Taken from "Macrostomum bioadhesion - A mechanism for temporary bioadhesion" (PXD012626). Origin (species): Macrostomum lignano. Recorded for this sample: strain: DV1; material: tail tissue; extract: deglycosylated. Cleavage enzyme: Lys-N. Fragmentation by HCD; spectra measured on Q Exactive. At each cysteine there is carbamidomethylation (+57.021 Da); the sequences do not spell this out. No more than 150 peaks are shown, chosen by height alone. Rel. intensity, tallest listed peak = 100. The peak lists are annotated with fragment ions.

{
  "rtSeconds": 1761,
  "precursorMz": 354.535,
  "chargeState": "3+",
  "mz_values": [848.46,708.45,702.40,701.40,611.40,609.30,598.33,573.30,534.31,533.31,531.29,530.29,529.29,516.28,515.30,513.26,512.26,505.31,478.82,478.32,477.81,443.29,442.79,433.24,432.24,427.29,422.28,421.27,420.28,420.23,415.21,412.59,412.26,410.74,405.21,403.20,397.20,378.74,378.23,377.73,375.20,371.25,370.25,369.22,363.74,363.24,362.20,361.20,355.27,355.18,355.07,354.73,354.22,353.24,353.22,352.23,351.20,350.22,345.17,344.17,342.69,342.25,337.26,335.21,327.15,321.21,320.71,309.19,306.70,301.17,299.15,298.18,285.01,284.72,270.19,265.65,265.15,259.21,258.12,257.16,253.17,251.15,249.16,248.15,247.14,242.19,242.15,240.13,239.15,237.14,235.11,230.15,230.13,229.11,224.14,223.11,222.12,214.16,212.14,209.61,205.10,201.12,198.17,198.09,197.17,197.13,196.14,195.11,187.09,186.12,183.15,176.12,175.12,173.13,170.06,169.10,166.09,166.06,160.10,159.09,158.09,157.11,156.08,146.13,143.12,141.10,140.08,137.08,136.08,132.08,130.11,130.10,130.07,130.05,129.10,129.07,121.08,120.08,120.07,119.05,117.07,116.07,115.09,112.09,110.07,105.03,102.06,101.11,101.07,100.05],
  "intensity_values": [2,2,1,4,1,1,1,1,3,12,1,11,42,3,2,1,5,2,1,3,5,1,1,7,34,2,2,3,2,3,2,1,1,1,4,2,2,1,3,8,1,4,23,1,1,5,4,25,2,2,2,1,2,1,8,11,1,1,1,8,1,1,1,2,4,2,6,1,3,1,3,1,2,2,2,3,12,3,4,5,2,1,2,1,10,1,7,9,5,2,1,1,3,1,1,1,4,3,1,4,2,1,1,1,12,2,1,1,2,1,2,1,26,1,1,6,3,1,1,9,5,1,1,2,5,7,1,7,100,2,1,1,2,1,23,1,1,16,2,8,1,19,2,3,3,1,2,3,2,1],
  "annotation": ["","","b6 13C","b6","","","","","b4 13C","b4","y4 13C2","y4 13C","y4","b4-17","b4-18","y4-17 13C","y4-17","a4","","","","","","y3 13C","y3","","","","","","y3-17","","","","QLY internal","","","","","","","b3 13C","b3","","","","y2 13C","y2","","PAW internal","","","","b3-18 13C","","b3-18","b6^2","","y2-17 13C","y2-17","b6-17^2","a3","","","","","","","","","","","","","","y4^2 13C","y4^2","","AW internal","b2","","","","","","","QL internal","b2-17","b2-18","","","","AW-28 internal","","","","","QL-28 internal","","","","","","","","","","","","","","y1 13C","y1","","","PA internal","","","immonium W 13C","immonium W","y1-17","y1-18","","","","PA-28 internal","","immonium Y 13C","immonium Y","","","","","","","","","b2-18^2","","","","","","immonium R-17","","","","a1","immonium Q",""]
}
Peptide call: KQLYPAWR, confident, 99%
Modified residues: none
Chemical formula: C51H76N14O11
Bond coverage: 6 of 7
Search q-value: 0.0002
Residues whose order the peaks leave open: K1-Q2